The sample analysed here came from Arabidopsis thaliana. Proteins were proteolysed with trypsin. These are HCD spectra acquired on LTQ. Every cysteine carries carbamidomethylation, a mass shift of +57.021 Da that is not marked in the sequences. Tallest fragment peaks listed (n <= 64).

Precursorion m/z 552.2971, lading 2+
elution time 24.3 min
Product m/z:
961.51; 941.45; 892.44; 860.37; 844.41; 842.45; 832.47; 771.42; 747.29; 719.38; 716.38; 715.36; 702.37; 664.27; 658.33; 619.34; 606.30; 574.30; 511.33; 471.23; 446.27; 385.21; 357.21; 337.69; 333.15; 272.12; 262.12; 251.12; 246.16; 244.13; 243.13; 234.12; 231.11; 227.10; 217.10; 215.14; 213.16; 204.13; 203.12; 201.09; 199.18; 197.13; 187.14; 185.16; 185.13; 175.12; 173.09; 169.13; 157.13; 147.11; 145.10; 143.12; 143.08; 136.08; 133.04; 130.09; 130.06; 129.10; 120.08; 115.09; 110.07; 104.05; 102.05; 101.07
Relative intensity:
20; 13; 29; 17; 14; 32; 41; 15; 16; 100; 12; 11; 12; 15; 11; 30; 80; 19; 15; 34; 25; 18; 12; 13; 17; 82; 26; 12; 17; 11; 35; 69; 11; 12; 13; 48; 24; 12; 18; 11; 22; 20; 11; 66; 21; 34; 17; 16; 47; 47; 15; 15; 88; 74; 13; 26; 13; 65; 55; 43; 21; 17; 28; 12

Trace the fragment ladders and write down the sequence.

Since the precursor at m/z 552.2971 has charge 2+, its neutral mass is 1102.580 Da.

The y ladder begins at 19.018 (water plus a proton) and is read from the C-terminus:
y1 175.12: +156.10 = R
y2 246.16: +71.04 = A
y4 446.27: +200.11 = a gap, perhaps L/I + S, or T + V
y5 606.30: +160.03 = C(+57.02)
y6 719.38: +113.08 = L/I
y7 832.47: +113.09 = L/I
y8 961.51: +129.04 = E
Difference between MH+ and the last y ion: 142.08 = possibly A + A

With a proton (1.007) as the starting point, the b ladder from the N-terminus reads:
b2 143.08: +142.07 = possibly A + A
b3 272.12: +129.04 = E
b4 385.21: +113.09 = L/I

That gives <142.07>ELLC<200.11>AR; these steps do not settle the rest. Any L could be I.

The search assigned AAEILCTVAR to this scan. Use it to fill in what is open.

The gap of 142.07 is AA, calculated 142.074.
The gap of 200.11 is TV, calculated 200.116.
Total: 1102.580 Da calculated, 1102.580 Da from the precursor.

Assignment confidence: secure
Ion assignments:
102.05: imm E
115.09: a2
133.04: imm C(cam)
143.08: b2
175.12: y1
244.13: a3
246.16: y2
272.12: b3
357.21: a4
385.21: b4
446.27: y4
606.30: y5
719.38: y6
832.47: y7
961.51: y8